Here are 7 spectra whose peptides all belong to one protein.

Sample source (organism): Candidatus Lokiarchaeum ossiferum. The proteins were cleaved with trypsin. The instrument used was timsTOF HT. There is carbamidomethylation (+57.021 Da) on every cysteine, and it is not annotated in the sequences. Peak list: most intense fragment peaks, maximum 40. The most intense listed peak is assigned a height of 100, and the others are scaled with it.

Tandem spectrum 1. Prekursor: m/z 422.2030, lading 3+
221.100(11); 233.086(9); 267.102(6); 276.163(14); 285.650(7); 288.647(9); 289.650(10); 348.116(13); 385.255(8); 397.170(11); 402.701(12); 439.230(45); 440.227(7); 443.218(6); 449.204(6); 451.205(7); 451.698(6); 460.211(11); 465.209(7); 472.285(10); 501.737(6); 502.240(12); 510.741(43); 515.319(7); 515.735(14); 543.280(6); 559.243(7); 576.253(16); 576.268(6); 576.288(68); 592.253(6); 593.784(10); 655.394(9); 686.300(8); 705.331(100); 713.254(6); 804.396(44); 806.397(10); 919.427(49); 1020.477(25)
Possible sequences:
1) IMTDVEHYTR [secure, 99%]
Matched peaks: 276.163: y2, 288.647: y4^2, 402.701: y6^2, 439.230: y3, 451.205: y7-18^2, 451.698: y7-17^2, 460.211: y7^2, 501.737: y8-18^2, 510.741: y8^2, 576.268: y9^2, 576.288: y4, 705.331: y5, 804.396: y6, 919.427: y7, 1020.477: y8

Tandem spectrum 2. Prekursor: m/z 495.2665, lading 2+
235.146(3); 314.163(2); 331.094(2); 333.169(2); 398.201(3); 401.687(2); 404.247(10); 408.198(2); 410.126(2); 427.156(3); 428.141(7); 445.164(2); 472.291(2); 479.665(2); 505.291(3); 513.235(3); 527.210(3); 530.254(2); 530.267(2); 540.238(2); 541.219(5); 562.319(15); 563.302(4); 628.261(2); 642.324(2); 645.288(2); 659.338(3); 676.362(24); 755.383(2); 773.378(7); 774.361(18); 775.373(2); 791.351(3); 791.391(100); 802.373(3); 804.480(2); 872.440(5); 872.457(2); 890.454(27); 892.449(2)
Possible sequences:
1) VVDNGTGISK [secure, 99%]
Matched peaks: 404.247: y4, 505.291: y5, 562.319: y6, 659.338: y7-17, 676.362: y7, 773.378: y8-18, 774.361: y8-17, 791.391: y8, 872.440: y9-18, 890.454: y9

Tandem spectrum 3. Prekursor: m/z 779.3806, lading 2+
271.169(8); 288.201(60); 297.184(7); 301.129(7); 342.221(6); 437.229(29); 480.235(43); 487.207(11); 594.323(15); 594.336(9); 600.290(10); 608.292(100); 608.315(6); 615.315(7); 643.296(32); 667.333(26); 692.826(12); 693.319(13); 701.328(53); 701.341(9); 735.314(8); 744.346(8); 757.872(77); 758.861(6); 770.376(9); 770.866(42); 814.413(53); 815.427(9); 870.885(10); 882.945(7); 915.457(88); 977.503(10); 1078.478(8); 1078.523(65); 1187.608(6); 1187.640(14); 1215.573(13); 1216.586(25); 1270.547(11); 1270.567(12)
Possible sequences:
1) [Carbamyl]-IWHYTFYTDLR [probable, 85%]
2) anything else [outside chance, 15%]
Matched peaks: 288.201: y2, 301.129: internal HY, 480.235: b3, 487.207: internal WHY, 608.292: y9^2, 643.296: b4, 667.333: y5, 692.826: y10-17^2, 701.328: y10^2, 744.346: b5, 770.376: parent-18^2, 770.866: parent-17^2, 814.413: y6, 915.457: y7, 1078.523: y8, 1215.573: y9, 1270.547: b9

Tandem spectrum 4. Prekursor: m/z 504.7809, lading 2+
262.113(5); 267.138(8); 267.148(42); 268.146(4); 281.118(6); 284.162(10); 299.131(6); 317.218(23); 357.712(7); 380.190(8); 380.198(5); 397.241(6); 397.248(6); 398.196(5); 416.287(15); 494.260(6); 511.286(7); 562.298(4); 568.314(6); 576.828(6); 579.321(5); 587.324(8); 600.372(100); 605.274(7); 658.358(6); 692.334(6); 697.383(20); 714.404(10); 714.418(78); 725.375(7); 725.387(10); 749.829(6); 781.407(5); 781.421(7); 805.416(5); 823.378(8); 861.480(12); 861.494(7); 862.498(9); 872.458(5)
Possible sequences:
1) FFNPSVIGK [secure, 99%]
Matched peaks: 267.148: a2, 284.162: internal PSV, 317.218: y3, 357.712: y7^2, 416.287: y4, 600.372: y6, 692.334: b6, 697.383: y7-17, 714.418: y7, 805.416: b7, 861.480: y8

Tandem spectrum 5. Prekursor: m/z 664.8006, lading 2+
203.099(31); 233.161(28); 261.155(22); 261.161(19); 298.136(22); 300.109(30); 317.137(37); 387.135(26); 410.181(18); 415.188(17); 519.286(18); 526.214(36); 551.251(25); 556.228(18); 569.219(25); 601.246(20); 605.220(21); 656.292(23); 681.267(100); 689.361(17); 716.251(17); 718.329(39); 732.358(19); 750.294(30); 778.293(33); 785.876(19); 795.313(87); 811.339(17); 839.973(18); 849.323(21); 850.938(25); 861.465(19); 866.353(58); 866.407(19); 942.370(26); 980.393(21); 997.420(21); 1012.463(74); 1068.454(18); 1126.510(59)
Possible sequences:
1) FLAPECFFNPS [secure, 99%]
Matched peaks: 261.161: b2, 387.135: internal PEC, 569.219: internal CFFN, 656.292: parent-17^2, 718.329: b6, 795.313: internal PECFFN, 980.393: y8-17, 997.420: y8, 1012.463: b8, 1068.454: y9, 1126.510: b9

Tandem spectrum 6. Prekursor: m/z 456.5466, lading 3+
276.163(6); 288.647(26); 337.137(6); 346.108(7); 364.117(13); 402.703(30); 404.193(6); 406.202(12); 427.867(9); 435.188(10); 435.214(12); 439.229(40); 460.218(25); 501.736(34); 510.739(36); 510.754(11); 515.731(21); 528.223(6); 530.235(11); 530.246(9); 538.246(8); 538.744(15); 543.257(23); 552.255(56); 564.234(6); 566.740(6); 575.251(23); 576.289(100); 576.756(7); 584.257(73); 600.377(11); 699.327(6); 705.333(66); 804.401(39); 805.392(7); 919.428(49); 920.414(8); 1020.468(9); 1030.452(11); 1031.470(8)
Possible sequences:
1) SIM[Oxidation]TDVEHYTR [secure, 99%]
Matched peaks: 276.163: y2, 288.647: y4^2, 346.108: internal M[Oxidation]TD-18, 364.117: internal M[Oxidation]TD, 402.703: y6^2, 435.214: parent-64^3, 439.229: y3, 460.218: y7^2, 501.736: y8-18^2, 510.739: y8^2, 552.255: y9-64^2, 564.234: b5, 575.251: y9-18^2, 576.289: y4, 584.257: y9^2, 705.333: y5, 804.401: y6, 919.428: y7, 1020.468: y8

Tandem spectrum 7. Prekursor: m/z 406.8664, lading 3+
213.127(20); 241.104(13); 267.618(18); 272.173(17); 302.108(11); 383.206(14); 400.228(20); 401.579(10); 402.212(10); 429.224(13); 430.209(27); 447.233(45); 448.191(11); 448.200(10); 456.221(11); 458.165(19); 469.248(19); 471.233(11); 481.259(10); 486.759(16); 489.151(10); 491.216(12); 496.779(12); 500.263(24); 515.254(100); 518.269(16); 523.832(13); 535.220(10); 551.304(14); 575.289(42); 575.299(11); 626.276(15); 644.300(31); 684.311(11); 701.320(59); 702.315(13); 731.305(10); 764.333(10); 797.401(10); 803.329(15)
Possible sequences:
1) KNGFAGEDQPR [secure, 99%]
Matched peaks: 272.173: y2, 383.206: y3-17, 400.228: y3, 429.224: b4-18, 430.209: b4-17, 447.233: b4, 500.263: b5-18, 515.254: y4, 518.269: b5, 575.289: b6, 644.300: y5, 701.320: y6

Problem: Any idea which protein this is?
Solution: Actin, cytoplasmic 2 (NEF87_003313, A0ABY6HUK8).

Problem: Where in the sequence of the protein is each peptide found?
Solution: VVDNGTGISK (10-19), KNGFAGEDQPR (19-29), SIMTDVEHYTR (43-53), IMTDVEHYTR (44-53), IWHYTFYTDLR (88-98), FLAPECFFNPS (258-268), FFNPSVIGK (264-272).

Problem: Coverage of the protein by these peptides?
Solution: 57 of 377 amino acid residues (15%).